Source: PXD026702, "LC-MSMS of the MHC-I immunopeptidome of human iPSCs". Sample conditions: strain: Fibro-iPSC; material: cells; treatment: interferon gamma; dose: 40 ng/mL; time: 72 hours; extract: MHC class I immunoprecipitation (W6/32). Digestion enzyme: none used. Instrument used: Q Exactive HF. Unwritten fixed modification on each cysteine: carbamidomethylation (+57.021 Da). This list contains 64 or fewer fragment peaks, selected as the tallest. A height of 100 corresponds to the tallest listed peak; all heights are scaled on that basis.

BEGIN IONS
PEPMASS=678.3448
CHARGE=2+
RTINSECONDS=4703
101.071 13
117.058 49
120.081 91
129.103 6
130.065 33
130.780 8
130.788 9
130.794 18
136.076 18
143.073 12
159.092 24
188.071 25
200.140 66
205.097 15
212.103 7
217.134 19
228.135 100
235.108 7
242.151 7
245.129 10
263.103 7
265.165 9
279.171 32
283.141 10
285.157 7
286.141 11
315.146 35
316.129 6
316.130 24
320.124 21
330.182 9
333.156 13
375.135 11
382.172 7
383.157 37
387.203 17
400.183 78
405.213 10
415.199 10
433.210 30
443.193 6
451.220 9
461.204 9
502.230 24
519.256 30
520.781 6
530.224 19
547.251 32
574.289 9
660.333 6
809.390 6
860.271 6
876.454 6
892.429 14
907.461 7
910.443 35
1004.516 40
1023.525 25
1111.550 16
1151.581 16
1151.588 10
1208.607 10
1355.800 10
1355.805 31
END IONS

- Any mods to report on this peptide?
  None to report.

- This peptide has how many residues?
  A total of 11 residues.

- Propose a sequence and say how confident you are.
  FPNAIEHTLQW, highly likely

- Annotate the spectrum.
  imm(F) at 120.08, y2-H2O at 315.15, b8 at 910.44, b9 at 1023.53, imm(W) at 159.09, a2 at 217.13, b10 at 1151.58, y9 at 1111.55, y1 at 205.10, b8-H2O at 892.43, imm(Q) at 101.07, y2 at 333.16, b2 at 245.13, y10 at 1208.61, int(PNA) at 283.14, y2-NH3 at 316.13, b7 at 809.39